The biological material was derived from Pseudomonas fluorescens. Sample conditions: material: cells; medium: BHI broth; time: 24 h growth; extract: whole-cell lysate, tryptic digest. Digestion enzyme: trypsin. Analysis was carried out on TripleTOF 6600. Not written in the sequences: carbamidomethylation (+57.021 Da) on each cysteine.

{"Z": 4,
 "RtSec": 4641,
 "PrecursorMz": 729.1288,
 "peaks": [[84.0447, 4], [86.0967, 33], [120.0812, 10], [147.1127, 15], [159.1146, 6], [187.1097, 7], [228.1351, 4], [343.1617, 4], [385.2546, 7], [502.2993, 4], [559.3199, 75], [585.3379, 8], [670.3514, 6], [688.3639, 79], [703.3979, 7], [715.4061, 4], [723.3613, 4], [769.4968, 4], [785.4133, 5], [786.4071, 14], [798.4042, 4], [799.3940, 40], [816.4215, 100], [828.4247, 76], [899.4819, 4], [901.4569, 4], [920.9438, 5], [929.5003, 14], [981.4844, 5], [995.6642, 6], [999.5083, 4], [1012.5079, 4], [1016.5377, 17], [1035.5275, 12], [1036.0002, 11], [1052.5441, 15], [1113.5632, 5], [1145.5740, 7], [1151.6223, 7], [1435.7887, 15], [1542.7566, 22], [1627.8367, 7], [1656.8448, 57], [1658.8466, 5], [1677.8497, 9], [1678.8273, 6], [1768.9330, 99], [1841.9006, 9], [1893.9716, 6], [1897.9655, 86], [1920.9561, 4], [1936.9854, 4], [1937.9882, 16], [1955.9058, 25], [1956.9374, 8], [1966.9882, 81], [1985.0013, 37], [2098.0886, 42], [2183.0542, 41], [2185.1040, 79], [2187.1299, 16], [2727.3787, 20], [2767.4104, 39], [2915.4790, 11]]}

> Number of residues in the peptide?
26 amino acid residues.

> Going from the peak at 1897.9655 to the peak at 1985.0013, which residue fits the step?
The gap is 87.0358, which matches serine (S), residue mass 87.0320.

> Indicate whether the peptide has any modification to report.
Negative.

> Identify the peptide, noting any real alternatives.
RSVLEAENSAEREALLESLQEGQQVK
Confidence: high

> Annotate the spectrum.
816.4215 → y7
1768.9330 → b16
1897.9655 → b17
1966.9882 → b18-H2O
688.3639 → y6
828.4247 → b15 2+
559.3199 → y5
2098.0886 → b19
799.3940 → y7-NH3
2767.4104 → b25
1985.0013 → b18
86.0967 → imm. L/I
1542.7566 → b14
1016.5377 → y9
147.1127 → y1
786.4071 → y14 2+
929.5003 → y8
585.3379 → b5
1145.5740 → y10
187.1097 → internal-SV
670.3514 → y6-H2O
159.1146 → internal-SV-CO
1113.5632 → b20 2+
785.4133 → b7
228.1351 → internal-QV
999.5083 → y9-NH3
84.0447 → imm. E-H2O
798.4042 → y7-H2O
502.2993 → y4

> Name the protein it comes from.
30S ribosomal protein S1 (rpsA, A0A5E6SFB1), residues 173 to 198; the same sequence is also encoded elsewhere (other genes: 10).

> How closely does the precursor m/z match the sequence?
Theoretical m/z = 729.1283, thus error = +0.7 ppm.

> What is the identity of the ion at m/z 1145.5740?
m/z 1145.5740 is due to y10, that is, the last 10 residues (ESLQEGQQVK), charge 1+.